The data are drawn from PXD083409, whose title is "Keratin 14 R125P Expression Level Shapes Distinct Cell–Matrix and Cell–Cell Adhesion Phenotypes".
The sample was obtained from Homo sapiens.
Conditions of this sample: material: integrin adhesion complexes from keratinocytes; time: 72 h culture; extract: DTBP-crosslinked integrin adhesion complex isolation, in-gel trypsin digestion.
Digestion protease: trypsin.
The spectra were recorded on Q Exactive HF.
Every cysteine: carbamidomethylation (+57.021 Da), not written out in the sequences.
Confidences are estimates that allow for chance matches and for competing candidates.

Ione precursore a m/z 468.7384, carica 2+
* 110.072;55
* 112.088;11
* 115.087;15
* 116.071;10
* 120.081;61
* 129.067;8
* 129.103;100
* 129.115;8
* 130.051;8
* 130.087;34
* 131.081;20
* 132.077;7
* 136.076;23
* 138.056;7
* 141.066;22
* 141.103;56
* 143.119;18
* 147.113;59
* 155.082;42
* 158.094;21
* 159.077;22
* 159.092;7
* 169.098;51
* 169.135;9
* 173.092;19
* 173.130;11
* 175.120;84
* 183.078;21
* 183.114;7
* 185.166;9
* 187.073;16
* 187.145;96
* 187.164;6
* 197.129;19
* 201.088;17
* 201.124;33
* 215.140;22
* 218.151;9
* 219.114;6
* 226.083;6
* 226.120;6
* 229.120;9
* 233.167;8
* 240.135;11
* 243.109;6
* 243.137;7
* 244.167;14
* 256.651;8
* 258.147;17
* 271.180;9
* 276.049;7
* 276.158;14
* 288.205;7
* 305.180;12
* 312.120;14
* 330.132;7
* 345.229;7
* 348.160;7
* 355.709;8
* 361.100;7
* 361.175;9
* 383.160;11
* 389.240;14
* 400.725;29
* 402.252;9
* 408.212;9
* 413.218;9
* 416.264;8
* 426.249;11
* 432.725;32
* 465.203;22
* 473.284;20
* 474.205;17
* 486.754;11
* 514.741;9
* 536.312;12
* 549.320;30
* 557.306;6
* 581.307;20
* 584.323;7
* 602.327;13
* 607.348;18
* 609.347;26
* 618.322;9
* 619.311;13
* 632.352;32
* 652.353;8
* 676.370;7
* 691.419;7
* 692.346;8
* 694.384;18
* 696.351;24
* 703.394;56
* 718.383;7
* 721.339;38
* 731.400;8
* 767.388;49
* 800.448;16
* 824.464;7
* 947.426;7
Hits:
1. EAEAFLEK, probability 99%
Modified residues: none | Molecular formula: C42H65N9O15 | Monoisotopic mass: 935.4600 Da | Precursor mass error: +2.4 ppm | Share of listed intensity explained: 22% | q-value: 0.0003 | Protein: Matrix metalloproteinase-28 (MMP28, Q9H239) | Protein positions: 35-42 | Order not shown by the fragments: E1-A2
Fragment annotation: {"120.081": "immonium F", "129.103": "y1-H2O", "130.087": "y1-NH3", "147.113": "y1", "173.092": "a2", "183.078": "b2-H2O", "201.088": "b2", "258.147": "y2-H2O", "276.158": "y2", "312.120": "b3-H2O", "330.132": "b3", "383.160": "b4-H2O", "389.240": "y3", "536.312": "y4", "607.348": "y5", "718.383": "y6-H2O"}